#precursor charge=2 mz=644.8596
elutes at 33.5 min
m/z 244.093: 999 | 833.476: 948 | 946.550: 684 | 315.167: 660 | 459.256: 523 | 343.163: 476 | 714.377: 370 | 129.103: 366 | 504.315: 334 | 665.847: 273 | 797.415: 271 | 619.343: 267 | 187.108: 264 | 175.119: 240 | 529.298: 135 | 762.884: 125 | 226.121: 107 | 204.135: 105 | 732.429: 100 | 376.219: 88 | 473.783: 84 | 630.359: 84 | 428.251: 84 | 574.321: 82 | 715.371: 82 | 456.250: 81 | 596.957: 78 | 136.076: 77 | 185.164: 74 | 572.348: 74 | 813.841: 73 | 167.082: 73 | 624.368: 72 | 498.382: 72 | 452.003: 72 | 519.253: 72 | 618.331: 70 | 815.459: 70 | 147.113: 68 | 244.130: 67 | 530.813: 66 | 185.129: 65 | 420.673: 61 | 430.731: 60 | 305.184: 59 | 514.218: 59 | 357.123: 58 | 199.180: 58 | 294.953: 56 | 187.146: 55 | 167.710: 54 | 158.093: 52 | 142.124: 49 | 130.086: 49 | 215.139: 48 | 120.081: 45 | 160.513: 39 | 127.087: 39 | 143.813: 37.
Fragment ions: 147.113 y1 +K, 204.135 y2 +G, 305.184 y3 +T, 376.219 y4 +A, 504.315 y5 +K, 619.343 y6 +D, 732.429 y7 +I, 833.476 y8 +T, 946.550 y9 +I, 473.783 y9^2, 244.093 b3 +AGD, 343.163 b4 +V, 456.250 b5 +I, 129.103 y1-H2O, 130.086 y1-NH3, 187.108 y2-NH3, 815.459 y8-H2O, 315.167 a4, 428.251 a5, 187.146 int. IT-CO, 215.139 int. IT, 244.130 int. DK
Shortlist:
1. AGDVITIDKATGK: very high
PTMs: none | Chemical formula: C55H97N15O20 | From protein: RuvB-like 2 (RUVBL2, Q9Y230) | Organism: Homo sapiens | Order not shown by the fragments: A1-D3

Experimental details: Sample from Homo sapiens. Which fragmentation method? HCD.